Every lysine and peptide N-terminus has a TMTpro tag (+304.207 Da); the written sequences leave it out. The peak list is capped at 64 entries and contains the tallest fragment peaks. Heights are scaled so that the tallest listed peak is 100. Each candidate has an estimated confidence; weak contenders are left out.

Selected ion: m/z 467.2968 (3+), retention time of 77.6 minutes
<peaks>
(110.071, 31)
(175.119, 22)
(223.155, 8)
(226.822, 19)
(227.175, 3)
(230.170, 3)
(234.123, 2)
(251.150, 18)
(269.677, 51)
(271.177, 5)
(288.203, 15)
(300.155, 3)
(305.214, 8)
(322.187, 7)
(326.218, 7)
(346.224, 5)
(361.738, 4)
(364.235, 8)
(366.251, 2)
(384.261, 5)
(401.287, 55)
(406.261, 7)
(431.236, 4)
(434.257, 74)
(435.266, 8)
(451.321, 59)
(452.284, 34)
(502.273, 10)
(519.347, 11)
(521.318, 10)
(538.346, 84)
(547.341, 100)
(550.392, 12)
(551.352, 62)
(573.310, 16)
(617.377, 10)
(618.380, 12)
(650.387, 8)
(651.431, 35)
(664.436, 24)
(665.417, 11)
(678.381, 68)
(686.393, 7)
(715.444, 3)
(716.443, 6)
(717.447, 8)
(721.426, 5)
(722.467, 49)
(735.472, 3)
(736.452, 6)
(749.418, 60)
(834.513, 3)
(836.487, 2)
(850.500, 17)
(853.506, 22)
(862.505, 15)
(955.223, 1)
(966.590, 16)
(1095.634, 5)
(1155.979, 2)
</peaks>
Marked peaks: 551.352 b2 | 451.321 y1 | 452.284 b1 | 664.436 b3 | 850.500 b5 | 550.392 y2 | 665.417 y3 | 305.214 cleaved tag | 736.452 y4 | 735.472 b4
Interpretation: FVLADVK
Posterior probability: 0.99
Share of listed intensity explained: 20%
Measured neutral mass: 1398.869 Da
Residues whose order the peaks leave open: none
Likely co-fragmented peptide: LAEVLAAANAR/3 at m/z 468.28, with 175.119 y1 | 431.236 y4 | 502.273 y5 | 573.310 y6 | 618.380 b3 | 686.393 y7 | 717.447 b4

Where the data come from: Digestion was done with trypsin. The experiment used Orbitrap Fusion Lumos as its mass spectrometer.